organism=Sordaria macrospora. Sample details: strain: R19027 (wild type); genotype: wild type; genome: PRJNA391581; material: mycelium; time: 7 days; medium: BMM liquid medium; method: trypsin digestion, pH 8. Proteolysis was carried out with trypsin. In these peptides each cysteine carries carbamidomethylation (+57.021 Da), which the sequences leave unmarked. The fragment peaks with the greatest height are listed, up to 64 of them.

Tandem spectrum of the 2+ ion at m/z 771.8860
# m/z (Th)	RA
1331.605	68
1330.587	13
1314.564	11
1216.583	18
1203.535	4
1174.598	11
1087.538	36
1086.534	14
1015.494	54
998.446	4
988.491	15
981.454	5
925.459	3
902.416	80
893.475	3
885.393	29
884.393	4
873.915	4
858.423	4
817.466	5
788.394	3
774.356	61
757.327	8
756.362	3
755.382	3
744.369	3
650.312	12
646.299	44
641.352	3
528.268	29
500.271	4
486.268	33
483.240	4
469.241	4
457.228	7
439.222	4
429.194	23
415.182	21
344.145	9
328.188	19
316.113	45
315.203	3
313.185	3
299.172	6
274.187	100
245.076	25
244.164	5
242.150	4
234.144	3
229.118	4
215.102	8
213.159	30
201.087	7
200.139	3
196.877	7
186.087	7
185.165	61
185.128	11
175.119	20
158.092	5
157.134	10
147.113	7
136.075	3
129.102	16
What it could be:
- IVDEALQQCPDVR (99%)
Modifications: only the fixed ones; Backbone bonds with an ion: 10 of 12; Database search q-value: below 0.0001; Observed mass: 1541.757 Da; Order not shown by the fragments: I1-V2, P10-D11
Peak assignments: 157.134 internal AL-CO, 158.092 y1-NH3, 175.119 y1, 185.128 internal AL, 185.165 a2, 201.087 internal EA, 213.159 b2, 215.102 internal VD, 242.150 internal LQ, 245.076 internal DE, 274.187 y2, 313.185 internal ALQ, 316.113 internal DEA, 328.188 b3, 344.145 internal VDE, 415.182 internal VDEA, 439.222 b4-H2O, 457.228 b4, 469.241 y4-NH3, 486.268 y4, 500.271 a5, 528.268 b5, 641.352 b6, 646.299 y5, 757.327 y6-NH3, 774.356 y6, 884.393 y7-H2O, 885.393 y7-NH3, 902.416 y7, 1015.494 y8, 1086.534 y9, 1330.587 y11